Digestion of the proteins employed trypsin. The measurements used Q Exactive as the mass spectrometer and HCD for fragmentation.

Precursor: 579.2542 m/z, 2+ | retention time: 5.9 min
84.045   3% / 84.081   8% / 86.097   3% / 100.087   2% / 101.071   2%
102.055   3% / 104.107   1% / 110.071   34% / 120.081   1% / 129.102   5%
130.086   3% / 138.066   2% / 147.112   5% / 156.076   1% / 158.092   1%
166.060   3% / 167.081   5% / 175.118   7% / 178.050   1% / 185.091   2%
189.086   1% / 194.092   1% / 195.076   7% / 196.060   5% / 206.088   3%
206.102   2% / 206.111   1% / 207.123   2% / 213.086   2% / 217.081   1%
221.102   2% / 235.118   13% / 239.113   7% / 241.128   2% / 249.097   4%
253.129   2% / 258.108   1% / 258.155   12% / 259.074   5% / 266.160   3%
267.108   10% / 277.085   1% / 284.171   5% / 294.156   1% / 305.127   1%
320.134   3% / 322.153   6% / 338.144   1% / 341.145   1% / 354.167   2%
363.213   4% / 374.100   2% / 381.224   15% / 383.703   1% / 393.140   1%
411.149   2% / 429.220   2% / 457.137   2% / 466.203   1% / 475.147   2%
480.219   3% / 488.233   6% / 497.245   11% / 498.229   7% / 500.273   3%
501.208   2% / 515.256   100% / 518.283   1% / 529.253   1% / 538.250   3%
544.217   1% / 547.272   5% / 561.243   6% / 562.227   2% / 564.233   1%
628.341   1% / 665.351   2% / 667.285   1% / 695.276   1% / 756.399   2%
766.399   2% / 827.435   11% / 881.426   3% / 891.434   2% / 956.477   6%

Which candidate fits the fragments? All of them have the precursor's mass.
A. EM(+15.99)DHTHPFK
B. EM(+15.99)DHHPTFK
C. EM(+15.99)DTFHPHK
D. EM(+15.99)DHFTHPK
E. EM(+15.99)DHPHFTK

EM(+15.99)DTFHPHK, labeled C.

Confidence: near certain, 99%
Marked peaks: imm E-H2O = 84.045, imm K-NH3 = 84.081, a1 = 102.055, imm H = 110.071, imm F = 120.081, y1-H2O = 129.102, y1-NH3 = 130.086, y1 = 147.112, b2-CH4SO = 213.086, b2-H2O = 259.074, y2-H2O = 266.160, b2 = 277.085, y2 = 284.171, y3-H2O = 363.213, b3-H2O = 374.100, y3 = 381.224, y6 2+ = 383.703, b4-H2O = 475.147, y4-H2O = 500.273, internal DTFH = 501.208, y4 = 518.283, y5 = 665.351, y6 = 766.399, y7 = 881.426